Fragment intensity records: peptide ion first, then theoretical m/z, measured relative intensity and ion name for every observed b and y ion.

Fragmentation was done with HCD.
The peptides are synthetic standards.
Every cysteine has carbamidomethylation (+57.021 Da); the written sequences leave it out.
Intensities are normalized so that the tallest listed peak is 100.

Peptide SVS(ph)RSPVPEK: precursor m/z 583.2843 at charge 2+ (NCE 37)
• 147.113: 36 = y1
• 187.108: 2 = b2
• 276.155: 17 = y2
• 285.168: 1 = y5^2
• 347.650: 1 = b6^2
• 373.208: 100 = y3
• 406.735: 1 = y7^2
• 472.277: 2 = y4
• 569.329: 2 = y5
• 597.239: 3 = b5
• 656.361: 1 = y6
• 793.360: 8 = b7
• 812.462: 1 = y7

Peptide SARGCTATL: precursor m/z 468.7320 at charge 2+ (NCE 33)
• 132.102: 63 = y1
• 233.150: 64 = y2
• 315.178: 12 = b3
• 403.185: 15 = b8^2
• 532.230: 14 = b5
• 633.277: 53 = b6
• 704.314: 100 = b7
• 805.362: 37 = b8

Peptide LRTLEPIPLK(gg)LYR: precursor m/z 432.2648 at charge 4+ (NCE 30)
• 175.119: 6 = y1
• 270.192: 3 = b2
• 301.852: 2 = y6^3
• 307.187: 7 = b5^2
• 338.182: 9 = y2
• 347.206: 2 = y4^2
• 355.713: 23 = b6^2
• 371.240: 7 = b3
• 403.748: 3 = y5^2
• 451.266: 16 = y3
• 452.274: 100 = y6^2
• 484.324: 25 = b4
• 508.816: 1 = y7^2
• 557.343: 1 = y8^2
• 613.367: 57 = b5
• 693.404: 23 = y4
• 710.420: 10 = b6
• 806.488: 15 = y5
• 823.504: 4 = b7
• 903.541: 16 = y6